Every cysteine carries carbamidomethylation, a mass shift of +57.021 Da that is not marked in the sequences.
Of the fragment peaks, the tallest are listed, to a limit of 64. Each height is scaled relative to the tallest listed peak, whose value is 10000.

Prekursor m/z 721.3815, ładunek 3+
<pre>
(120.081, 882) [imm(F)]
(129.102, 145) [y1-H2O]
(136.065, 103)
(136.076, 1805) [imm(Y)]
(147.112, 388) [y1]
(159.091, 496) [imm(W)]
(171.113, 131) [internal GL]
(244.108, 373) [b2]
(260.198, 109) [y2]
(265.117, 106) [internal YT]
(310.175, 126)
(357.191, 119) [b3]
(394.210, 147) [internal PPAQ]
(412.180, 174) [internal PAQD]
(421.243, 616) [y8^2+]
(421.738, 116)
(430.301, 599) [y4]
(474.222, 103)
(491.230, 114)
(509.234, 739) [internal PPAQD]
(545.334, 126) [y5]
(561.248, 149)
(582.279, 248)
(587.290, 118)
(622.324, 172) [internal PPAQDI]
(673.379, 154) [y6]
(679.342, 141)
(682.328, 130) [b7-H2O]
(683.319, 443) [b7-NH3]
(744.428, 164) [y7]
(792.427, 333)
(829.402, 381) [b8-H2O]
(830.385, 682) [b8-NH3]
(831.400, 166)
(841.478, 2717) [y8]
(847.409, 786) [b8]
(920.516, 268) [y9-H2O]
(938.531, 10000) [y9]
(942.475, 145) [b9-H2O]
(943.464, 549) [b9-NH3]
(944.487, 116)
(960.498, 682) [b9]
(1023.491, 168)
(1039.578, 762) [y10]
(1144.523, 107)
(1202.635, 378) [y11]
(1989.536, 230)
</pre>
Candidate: WGLAGNTFIYTPPAQDIGLK - high, 99%
Mods: none; Molecular formula: C102H152N24O28; Theoretical neutral mass: 2161.1208 Da; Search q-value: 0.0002; Measured neutral mass: 2161.123 Da

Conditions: The study covers Spodoptera frugiperda and Trichoplusia ni. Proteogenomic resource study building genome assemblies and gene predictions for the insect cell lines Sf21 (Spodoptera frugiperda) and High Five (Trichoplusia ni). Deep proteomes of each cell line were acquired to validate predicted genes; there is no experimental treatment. The protein sample was treated with trypsin for digestion. Charge deconvolution was applied to those fragments whose charge was readable.